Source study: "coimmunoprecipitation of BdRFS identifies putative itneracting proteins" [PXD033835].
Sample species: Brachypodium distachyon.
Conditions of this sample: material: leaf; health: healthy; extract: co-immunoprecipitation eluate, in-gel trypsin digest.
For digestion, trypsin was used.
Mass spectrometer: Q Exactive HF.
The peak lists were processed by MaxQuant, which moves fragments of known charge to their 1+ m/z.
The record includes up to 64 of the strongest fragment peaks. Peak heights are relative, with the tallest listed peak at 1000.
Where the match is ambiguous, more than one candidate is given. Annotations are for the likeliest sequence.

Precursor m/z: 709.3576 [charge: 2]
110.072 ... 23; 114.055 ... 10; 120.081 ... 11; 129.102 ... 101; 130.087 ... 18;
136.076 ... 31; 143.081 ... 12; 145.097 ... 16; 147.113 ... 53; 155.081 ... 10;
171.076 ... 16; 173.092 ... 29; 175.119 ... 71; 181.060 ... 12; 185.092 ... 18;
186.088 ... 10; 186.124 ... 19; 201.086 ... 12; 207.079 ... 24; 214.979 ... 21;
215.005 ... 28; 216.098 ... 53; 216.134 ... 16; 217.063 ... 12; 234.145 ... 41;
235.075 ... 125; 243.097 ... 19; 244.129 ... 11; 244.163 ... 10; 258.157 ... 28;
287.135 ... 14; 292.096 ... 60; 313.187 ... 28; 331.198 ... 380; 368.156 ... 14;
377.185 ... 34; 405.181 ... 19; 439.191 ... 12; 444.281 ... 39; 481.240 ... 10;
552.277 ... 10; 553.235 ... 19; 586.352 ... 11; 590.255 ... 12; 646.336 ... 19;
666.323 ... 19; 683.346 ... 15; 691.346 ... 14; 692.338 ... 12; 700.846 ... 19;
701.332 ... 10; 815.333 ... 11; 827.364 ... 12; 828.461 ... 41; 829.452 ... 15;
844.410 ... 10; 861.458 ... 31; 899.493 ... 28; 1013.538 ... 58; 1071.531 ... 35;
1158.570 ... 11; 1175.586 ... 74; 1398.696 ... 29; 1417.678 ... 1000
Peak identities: 147.113: y1 +K; 234.145: y2 +S; 331.198: y3 +P; 444.281: y4 +I; 586.352: y6 +AA; 828.461: y9 +GNA; 899.493: y10 +A; 1013.538: y11 +N; 235.075: b2 +M[Oxidation]S; 292.096: b3 +G; 405.181: b4 +L; 590.255: b6 +NA; 129.102: y1-18; 130.087: y1-17; 216.134: y2-18; 313.187: y3-18; 171.076: b2-64; 217.063: b2-18; 815.333: b9-17; 207.079: a2; 377.185: a4; 700.846: precursor-17(2+)
Assignment: M[Oxidation]SGLNAGNAAAIPSK (confidence 0.99)
Formula: C58H100N18O21S
Calculated monoisotopic mass: 1416.7031 Da
Mass error: -1.7 ppm
Bonds covered: 10 of 14
Organism: Brachypodium distachyon